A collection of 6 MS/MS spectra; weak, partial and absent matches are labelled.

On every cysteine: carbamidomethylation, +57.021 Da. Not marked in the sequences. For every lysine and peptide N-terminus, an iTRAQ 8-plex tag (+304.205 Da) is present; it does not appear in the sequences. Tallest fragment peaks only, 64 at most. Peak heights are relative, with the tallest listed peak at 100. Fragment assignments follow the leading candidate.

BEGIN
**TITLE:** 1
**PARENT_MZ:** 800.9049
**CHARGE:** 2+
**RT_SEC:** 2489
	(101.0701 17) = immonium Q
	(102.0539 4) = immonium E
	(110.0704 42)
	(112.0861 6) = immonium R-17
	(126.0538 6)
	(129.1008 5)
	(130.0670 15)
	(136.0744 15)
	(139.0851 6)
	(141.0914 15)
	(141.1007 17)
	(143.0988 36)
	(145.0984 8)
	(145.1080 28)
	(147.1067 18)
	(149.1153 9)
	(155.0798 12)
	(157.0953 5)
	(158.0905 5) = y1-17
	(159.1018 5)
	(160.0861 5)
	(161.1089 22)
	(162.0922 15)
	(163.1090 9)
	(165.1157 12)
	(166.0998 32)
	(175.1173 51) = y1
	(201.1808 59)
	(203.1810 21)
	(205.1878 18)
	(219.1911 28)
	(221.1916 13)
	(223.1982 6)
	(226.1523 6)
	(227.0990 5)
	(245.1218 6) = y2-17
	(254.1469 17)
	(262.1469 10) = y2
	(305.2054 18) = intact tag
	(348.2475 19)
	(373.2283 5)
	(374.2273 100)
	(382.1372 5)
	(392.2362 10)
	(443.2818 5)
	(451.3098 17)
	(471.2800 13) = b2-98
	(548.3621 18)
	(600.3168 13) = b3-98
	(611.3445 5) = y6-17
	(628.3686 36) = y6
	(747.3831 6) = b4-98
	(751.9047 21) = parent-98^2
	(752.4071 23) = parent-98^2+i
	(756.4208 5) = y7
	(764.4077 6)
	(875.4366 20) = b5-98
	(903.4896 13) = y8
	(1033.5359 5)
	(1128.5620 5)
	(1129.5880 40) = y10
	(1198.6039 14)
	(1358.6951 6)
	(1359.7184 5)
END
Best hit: S[Phospho]PEFQPGVISR, near certain

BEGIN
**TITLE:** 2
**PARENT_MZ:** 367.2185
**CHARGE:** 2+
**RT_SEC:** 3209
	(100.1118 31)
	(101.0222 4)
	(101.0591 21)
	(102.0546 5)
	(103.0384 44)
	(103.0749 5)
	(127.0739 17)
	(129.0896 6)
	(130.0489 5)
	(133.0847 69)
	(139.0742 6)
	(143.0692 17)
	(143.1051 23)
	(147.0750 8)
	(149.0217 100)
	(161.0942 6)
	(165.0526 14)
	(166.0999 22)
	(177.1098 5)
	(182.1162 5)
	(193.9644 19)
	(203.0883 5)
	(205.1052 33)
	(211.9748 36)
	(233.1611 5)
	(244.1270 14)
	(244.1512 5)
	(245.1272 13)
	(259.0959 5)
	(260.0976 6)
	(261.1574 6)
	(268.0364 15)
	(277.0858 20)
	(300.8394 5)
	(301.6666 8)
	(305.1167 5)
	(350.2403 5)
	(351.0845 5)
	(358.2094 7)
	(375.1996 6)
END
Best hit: none found

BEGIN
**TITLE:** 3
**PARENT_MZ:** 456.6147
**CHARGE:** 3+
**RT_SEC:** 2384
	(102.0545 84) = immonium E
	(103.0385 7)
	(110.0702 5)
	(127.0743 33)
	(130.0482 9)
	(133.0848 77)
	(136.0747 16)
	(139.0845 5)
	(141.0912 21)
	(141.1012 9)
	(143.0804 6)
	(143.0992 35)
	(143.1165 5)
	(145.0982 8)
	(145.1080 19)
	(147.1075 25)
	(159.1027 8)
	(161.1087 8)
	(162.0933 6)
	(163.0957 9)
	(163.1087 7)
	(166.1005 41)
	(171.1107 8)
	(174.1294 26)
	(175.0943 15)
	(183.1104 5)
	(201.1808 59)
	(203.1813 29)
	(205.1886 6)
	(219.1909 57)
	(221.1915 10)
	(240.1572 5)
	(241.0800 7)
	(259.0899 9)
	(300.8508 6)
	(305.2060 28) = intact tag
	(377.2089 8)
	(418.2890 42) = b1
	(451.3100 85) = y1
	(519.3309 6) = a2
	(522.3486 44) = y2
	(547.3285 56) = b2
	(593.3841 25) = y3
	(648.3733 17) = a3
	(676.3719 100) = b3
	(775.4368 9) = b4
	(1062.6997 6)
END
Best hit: LEEVAAK, very likely

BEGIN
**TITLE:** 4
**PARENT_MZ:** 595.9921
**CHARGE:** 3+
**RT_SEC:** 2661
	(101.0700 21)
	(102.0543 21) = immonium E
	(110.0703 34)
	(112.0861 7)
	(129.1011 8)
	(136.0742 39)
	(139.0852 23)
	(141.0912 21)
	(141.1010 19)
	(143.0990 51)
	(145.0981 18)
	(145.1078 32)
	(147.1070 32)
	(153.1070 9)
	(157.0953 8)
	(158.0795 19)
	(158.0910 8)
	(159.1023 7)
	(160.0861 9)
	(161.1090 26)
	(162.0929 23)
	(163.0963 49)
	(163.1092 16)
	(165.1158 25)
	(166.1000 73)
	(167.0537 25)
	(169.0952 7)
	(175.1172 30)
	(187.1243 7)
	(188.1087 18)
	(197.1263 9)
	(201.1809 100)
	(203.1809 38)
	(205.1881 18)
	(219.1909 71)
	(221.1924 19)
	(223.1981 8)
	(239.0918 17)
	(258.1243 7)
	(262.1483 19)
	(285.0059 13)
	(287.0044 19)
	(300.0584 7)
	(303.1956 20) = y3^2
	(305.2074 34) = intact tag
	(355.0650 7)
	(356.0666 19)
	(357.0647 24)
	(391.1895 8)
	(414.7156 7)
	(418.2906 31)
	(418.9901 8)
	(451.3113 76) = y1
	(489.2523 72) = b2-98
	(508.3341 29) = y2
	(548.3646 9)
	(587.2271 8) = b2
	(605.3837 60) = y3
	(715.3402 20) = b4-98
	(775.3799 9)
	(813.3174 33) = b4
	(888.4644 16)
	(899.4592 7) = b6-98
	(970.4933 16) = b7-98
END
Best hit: S[Phospho]DPELAAIPGK, likely

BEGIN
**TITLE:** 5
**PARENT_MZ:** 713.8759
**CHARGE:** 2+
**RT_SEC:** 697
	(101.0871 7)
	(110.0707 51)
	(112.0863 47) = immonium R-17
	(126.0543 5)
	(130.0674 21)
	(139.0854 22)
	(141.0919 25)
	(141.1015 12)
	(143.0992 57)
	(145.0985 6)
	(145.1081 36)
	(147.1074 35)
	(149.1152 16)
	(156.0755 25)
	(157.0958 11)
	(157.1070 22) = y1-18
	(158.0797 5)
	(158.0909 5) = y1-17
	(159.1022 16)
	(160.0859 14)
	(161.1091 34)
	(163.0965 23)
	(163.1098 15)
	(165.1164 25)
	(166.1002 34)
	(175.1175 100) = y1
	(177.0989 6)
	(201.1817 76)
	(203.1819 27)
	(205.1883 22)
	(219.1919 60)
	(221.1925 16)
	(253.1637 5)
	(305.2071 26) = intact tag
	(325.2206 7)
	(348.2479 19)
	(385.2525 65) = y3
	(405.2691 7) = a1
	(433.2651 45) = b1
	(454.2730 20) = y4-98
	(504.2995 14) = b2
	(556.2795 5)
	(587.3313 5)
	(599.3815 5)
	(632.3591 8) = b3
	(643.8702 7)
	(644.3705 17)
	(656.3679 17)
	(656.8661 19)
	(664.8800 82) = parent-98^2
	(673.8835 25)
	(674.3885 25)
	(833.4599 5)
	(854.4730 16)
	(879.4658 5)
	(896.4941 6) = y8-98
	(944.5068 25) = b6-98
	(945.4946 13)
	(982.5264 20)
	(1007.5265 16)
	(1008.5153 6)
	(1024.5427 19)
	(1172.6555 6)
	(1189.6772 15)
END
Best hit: QAQSRS[Phospho]PLR, toss-up

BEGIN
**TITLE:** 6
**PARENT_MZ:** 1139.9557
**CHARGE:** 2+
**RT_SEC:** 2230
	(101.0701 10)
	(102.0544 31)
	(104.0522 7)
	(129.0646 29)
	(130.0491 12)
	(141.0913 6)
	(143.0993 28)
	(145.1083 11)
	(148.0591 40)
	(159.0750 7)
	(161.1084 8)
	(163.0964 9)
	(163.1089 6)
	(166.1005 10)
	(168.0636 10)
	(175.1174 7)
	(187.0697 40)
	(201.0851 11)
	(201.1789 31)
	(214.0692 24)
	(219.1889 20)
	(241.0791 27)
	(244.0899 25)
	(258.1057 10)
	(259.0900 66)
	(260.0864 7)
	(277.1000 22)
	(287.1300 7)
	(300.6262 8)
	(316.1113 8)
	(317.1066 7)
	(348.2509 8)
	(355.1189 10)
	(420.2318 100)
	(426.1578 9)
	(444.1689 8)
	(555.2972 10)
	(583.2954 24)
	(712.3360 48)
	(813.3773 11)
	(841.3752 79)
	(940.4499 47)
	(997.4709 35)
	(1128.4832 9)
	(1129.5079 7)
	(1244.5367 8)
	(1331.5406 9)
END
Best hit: unknown

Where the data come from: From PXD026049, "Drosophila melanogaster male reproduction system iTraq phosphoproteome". Biological source: Drosophila melanogaster. Proteins were proteolysed with trypsin. Fragmentation was carried out by HCD, with Q Exactive HF as the instrument.